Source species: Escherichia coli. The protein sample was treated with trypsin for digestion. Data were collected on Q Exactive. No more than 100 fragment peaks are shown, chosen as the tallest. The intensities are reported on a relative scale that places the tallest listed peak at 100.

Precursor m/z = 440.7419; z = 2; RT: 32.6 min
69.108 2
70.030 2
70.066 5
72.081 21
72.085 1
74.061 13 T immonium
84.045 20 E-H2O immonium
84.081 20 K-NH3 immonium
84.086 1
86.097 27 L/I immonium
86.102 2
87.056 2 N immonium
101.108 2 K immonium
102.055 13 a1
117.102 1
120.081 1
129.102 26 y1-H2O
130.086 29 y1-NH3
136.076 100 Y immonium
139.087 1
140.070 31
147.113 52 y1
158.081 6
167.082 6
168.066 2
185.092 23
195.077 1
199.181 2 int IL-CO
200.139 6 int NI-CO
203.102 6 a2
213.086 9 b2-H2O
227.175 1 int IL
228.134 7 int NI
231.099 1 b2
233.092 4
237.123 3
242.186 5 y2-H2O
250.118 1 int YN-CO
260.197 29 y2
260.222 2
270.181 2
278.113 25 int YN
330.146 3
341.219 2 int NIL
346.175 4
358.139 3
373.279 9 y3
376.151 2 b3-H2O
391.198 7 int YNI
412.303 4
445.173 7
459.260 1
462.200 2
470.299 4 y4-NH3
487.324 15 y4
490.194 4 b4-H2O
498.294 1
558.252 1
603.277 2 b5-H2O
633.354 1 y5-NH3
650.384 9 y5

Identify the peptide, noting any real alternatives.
{"ETYNILK": 0.99}

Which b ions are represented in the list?
b2.

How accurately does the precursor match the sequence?
The calculated m/z equals 440.7424; accordingly, the error equals -1.1 ppm.